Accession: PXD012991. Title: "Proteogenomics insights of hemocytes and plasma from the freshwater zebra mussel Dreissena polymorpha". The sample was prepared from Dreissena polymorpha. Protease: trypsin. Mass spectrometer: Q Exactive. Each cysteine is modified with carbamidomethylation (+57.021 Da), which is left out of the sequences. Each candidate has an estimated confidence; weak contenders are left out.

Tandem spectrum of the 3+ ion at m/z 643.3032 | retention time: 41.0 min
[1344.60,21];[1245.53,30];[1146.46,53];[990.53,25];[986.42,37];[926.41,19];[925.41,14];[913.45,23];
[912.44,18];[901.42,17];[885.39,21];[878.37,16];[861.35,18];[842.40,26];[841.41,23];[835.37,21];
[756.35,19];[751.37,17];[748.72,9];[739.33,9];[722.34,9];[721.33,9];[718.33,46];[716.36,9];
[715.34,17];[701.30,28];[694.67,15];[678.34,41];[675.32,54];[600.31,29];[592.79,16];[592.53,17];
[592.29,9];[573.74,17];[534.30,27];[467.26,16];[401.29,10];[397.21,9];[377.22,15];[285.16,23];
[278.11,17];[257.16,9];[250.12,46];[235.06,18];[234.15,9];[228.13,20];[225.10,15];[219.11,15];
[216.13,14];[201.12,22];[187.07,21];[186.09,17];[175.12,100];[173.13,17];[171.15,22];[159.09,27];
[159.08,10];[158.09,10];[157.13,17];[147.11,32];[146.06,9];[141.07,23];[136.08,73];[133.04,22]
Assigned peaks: 175.12 y1; 756.35 y6; 885.39 y7; 986.42 y8; 1146.46 y9; 573.74 y9²⁺; 1245.53 y10; 1344.60 y11; 722.34 y12²⁺; 187.07 b2; 158.09 y1-NH3; 159.08 a2; 285.16 int. NAV; 133.04 Imm-C(cam)
Sequence: ADINAVVVCTENNSHER
Conf.: very strong, 99%
Modified residues: only the fixed ones | Elemental formula: C77H126N26O30S | Precursor mass error: +1.2 ppm | Intensity explained: 27% | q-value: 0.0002 | From protein: Gfo/Idh/MocA-like oxidoreductase N-terminal domain-containing protein (DPMN_055693, A0A9D4HSX8) | Position in protein: 60-76 | Species: Dreissena polymorpha | Observed mass: 1926.888 Da | Order taken from the database: A1-D2, I3-A5, N12-E16